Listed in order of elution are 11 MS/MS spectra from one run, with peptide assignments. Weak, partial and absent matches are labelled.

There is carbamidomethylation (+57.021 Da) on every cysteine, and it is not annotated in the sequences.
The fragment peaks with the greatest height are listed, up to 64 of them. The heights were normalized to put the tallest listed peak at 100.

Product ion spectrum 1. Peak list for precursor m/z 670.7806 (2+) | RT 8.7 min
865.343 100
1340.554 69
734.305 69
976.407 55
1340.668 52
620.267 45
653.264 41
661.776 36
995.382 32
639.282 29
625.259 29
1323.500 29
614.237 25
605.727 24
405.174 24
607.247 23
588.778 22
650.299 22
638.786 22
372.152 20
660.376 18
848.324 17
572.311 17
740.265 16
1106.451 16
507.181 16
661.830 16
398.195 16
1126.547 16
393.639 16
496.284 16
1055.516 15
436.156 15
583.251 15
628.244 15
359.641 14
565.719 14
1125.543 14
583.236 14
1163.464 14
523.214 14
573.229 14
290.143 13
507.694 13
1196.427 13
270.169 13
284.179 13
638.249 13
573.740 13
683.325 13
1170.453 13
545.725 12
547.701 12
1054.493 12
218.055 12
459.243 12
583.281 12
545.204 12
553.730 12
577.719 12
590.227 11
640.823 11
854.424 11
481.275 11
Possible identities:
  IGSAM[Oxidation]MNSQDDR 0.99
Assigned peaks: y2 at 290.143, y3 at 405.174, y5 at 620.267, y6 at 734.305, y7 at 865.343, y10 at 1170.453, y11^2 at 614.237, b6 at 607.247, y7-NH3 at 848.324, y10-CH4SO at 1106.451, y11-CH4SO at 1163.464, y11-NH3^2 at 605.727, precursor-H2O^2 at 661.776, precursor at 1340.554

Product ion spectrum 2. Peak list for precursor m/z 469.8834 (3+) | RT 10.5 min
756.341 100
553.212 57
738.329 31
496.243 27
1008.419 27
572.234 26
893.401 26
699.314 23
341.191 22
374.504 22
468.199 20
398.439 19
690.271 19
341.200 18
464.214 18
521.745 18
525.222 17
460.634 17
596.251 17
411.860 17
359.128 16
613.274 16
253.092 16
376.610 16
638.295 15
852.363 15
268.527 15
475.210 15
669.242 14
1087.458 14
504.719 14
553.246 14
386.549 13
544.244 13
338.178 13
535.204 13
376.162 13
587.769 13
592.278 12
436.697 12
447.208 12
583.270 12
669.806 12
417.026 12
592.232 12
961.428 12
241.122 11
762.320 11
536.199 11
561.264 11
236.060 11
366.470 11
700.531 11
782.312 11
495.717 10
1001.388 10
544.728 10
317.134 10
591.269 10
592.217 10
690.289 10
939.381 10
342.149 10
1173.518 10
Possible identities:
  AGSALDHGWGDHGK 0.90
Assigned peaks: y3 at 341.191, y6 at 699.314, y7 at 756.341, y8 at 893.401, y8^2 at 447.208, y9 at 1008.419, y9^2 at 504.719, y10^2 at 561.264, y7-H2O at 738.329, y9-H2O^2 at 495.717, y11-H2O^2 at 587.769, b11-H2O^2 at 525.222, precursor-NH3^3 at 464.214

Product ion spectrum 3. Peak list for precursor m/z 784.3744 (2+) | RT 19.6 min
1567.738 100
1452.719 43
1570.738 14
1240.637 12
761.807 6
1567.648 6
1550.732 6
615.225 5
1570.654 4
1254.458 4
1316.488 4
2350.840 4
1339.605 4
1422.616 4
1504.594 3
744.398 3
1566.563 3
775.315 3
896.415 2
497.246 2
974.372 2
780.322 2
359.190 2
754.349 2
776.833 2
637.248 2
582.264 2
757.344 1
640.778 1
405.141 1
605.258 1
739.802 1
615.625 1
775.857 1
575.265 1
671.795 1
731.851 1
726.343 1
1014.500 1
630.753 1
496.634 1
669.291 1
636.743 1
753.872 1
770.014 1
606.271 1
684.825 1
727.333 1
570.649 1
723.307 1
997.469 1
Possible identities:
  DPDARPGDAGEQAIR 0.90
Assigned peaks: y7 at 744.398, y12 at 1240.637, y14 at 1452.719, b12^2 at 605.258, b13^2 at 640.778, precursor-NH3^2 at 775.857, precursor at 1567.738

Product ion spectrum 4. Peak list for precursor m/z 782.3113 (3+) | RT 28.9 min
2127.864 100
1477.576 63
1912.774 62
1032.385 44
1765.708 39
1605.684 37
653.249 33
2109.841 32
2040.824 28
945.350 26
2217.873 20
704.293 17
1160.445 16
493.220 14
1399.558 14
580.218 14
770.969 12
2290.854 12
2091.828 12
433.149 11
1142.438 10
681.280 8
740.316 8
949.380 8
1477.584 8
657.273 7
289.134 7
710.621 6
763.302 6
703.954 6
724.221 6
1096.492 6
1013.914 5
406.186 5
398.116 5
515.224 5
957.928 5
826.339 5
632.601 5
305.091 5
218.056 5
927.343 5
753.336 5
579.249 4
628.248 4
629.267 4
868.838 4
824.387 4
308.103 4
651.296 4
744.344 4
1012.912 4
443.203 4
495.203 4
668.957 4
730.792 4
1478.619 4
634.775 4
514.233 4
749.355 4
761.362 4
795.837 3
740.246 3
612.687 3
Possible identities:
  GCSQFCKPGYQSYECSCAR 0.99
Assigned peaks: y3 at 406.186, y4 at 493.220, y5 at 653.249, y7 at 945.350, y8 at 1032.385, y9 at 1160.445, y12 at 1477.584, y13 at 1605.684, y14 at 1765.708, y15 at 1912.774, y16 at 2040.824, y17 at 2127.864, y18^3 at 763.302, b2 at 218.056, b3 at 305.091, b4 at 433.149, b5 at 580.218, b6 at 740.246, b11^2 at 657.273, y7-H2O at 927.343, y9-H2O at 1142.438, y17-H2O at 2109.841, CK internal at 289.134, CKPG internal at 443.203

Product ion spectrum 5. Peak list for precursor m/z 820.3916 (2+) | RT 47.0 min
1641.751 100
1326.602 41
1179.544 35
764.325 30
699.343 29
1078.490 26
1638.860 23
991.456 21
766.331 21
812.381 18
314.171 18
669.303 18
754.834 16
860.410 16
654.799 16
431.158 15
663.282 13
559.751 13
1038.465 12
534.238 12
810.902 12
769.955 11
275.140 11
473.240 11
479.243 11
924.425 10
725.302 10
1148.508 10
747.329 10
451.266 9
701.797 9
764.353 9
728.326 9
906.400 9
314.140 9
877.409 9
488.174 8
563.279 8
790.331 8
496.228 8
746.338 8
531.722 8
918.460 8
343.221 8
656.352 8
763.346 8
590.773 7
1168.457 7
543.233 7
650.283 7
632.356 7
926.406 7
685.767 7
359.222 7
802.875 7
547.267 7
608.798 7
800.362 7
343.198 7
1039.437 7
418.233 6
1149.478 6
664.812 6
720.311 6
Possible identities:
  IAEFTSNLTEEEEK 0.99
Assigned peaks: y4 at 534.238, y5 at 663.282, y6 at 764.325, y7 at 877.409, y8 at 991.456, y8^2 at 496.228, y9 at 1078.490, y10 at 1179.544, y11 at 1326.602, y12^2 at 728.326, b3 at 314.171, y11-H2O^2 at 654.799, y13-H2O^2 at 754.834, b7-NH3 at 746.338

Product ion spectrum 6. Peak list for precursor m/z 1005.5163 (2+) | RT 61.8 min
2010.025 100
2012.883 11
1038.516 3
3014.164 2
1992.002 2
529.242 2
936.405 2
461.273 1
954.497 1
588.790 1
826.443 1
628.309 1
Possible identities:
  FSILATTTHPDGTPAPDLR 0.60
Assigned peaks: y8 at 826.443, y10 at 1038.516, b4 at 461.273, b9-H2O at 954.497, precursor at 2010.025

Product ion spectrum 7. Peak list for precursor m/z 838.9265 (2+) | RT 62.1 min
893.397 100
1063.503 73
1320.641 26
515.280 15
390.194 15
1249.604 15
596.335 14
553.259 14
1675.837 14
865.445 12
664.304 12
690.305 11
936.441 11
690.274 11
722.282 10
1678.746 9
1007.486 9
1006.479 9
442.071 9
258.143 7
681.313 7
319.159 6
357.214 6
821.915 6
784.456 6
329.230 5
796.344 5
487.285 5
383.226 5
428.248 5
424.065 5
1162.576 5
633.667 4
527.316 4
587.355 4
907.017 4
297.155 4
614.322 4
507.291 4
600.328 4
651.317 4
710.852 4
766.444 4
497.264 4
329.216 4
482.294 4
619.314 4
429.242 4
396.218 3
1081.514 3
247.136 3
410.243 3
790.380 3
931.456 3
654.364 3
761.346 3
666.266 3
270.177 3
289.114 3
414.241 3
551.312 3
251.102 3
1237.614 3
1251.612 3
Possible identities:
  SLGVASVGLPDQYADGK 0.99
Assigned peaks: y3 at 319.159, y4 at 390.194, y5 at 553.259, y6 at 681.313, y7 at 796.344, y8 at 893.397, y9 at 1006.479, y10 at 1063.503, y11 at 1162.576, y12 at 1249.604, y13 at 1320.641, b3 at 258.143, b4 at 357.214, b5 at 428.248, b6 at 515.280, b9 at 784.456, b5-H2O at 410.243, b6-H2O at 497.264, b7-H2O at 596.335, b9-H2O at 766.444, a4 at 329.216, a6 at 487.285, PDQYAD internal at 690.274, y9 M+1 at 1007.486

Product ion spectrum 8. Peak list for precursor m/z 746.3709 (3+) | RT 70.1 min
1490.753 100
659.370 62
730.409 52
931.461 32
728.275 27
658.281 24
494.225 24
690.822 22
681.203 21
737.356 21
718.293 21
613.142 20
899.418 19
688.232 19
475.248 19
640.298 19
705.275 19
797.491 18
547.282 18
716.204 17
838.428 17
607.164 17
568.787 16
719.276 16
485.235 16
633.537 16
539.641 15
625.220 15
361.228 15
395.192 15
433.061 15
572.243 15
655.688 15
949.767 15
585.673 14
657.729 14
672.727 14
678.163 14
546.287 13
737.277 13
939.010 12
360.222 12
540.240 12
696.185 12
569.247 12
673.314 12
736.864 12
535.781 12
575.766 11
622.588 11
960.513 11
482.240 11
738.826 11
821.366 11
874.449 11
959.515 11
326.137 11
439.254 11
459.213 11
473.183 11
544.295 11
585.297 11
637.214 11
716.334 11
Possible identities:
  EAGTTEEVVYAQTQAIADNVK 0.90
Assigned peaks: y3 at 360.222, y4 at 475.248, y5 at 546.287, y6 at 659.370, y7 at 730.409, y9 at 959.515, y10^2 at 544.295, b7 at 718.293, y10-NH3^2 at 535.781, y17-NH3^2 at 931.461, y9 M+1 at 960.513

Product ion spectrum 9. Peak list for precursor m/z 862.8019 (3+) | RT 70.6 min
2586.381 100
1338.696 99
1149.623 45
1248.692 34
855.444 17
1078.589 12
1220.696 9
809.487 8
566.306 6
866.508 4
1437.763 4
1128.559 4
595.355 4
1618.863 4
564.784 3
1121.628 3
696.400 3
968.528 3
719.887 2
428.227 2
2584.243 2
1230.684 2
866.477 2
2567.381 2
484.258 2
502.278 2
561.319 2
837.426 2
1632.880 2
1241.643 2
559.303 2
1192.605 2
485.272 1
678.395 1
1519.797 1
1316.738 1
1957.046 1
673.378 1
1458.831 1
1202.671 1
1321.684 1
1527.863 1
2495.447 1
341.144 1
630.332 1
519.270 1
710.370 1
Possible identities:
  LREPVTLGPDAVPICLPQQHFAK 0.99
Assigned peaks: y4 at 502.278, y5 at 630.332, y7 at 855.444, y7^2 at 428.227, y8 at 968.528, y9 at 1128.559, y9^2 at 564.784, y10 at 1241.643, y11 at 1338.696, y12 at 1437.763, b5 at 595.355, b6 at 696.400, b7 at 809.487, b8 at 866.508, b10 at 1078.589, b11 at 1149.623, b12 at 1248.692, b13^2 at 673.378, b14 at 1458.831, b15 at 1618.863, b16^2 at 866.477, b18 at 1957.046, b6-H2O at 678.395, b11-H2O^2 at 566.306, b12-H2O at 1230.684, a11 at 1121.628, a12 at 1220.696, precursor at 2586.381, GPDA internal at 341.144, PICL internal at 484.258

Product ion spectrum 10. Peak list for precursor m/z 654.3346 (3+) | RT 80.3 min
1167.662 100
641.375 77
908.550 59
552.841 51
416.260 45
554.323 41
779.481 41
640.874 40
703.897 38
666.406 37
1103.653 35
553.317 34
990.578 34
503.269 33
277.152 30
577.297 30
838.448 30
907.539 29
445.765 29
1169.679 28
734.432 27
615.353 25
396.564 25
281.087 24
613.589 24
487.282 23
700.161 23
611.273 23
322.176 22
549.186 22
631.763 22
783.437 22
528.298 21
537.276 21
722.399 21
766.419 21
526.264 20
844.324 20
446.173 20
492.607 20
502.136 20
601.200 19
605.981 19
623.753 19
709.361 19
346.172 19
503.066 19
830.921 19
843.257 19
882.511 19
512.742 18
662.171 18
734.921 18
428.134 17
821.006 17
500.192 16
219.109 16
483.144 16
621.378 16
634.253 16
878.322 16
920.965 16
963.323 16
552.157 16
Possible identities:
  DSNNSYLIM[Oxidation]QILHLQR 0.99
Assigned peaks: y3 at 416.260, y4 at 553.317, y5 at 666.406, y6 at 779.481, y7 at 907.539, y9 at 1167.662, y10^2 at 640.874, y11^2 at 722.399, y7-NH3^2 at 445.765, y8-CH4SO at 990.578

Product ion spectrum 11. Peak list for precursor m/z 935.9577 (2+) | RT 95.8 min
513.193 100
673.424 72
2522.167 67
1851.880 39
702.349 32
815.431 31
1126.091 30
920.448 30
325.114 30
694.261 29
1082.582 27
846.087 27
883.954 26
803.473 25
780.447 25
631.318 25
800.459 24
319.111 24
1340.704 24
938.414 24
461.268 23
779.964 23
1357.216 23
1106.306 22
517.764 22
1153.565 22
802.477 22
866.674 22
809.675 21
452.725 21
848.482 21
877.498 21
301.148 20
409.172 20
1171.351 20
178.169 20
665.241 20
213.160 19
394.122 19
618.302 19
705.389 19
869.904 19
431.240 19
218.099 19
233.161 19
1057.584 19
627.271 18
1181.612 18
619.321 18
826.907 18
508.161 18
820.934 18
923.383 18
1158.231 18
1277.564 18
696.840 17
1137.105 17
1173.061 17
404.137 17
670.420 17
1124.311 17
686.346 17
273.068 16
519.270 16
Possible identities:
  DDNSVYDLFELVQVSK 0.90
Assigned peaks: y4 at 461.268, y6 at 673.424, y7 at 802.477, y11 at 1340.704, y14^2 at 820.934, b6 at 694.261, b5-H2O at 513.193

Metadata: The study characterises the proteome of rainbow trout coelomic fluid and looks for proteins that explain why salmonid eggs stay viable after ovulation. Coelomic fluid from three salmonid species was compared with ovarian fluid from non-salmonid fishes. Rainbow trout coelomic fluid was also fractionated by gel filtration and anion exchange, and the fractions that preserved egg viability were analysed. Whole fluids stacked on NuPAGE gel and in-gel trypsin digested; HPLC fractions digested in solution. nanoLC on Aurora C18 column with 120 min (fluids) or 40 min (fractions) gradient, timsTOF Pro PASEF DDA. The digestion used trypsin. MS instrument: timsTOF Pro.